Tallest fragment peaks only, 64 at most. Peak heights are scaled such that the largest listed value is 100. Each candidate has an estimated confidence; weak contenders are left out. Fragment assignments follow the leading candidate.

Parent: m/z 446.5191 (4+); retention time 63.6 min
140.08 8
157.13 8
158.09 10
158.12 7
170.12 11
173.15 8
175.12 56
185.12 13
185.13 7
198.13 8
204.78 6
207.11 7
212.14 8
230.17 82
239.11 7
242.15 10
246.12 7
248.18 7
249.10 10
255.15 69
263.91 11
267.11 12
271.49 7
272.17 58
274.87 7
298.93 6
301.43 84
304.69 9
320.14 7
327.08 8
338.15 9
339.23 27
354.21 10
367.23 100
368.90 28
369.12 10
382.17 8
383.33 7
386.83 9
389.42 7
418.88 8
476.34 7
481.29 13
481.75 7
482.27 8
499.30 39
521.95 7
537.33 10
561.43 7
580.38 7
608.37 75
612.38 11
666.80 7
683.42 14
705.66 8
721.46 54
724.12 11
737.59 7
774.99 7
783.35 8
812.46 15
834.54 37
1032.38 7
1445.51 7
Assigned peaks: 157.13: int. AL-CO, 158.09: y1-NH3, 175.12: y1, 185.13: int. AL, 230.17: cleaved tag, 239.11: int. HE-CO, 242.15: int. IQ, 249.10: int. HE-H2O, 255.15: y2-NH3, 267.11: int. HE, 272.17: y2, 304.69: b4^2, 320.14: int. HEA-H2O, 338.15: int. HEA, 339.23: a1, 354.21: y3-NH3, 367.23: b1, 481.29: y4-H2O, 482.27: y4-NH3, 499.30: y4, 537.33: b3, 580.38: a4, 608.37: b4, 612.38: y5, 683.42: y6, 721.46: b5, 812.46: y7, 834.54: b6
Assignment: [TMT6plex]-HLGALLHEAIQVPR [near certain]
PTMs: a TMT 6/10/11-plex tag on the N-terminus; Theoretical neutral mass: 1782.0467 Da; Intensity explained: 67%; Bond coverage: 11 of 13; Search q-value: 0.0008; From protein: Dystrophin-related protein 2 (Drp2, Q05AA6); Measured neutral mass: 1782.047 Da; Order not shown by the fragments: L2-G3, Q11-V12

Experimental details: Species sampled: Mus musculus. Recorded for this sample: run type: fraction series; material: hippocampus; time: 12 months of age; extract: RIPA-insoluble fraction (8 M urea, 2% SDS); tmt mix: wild type and N40K transgenic; fraction: 32. The digest was prepared with trypsin. The instrument was Q Exactive HF, and the fragmentation method was HCD.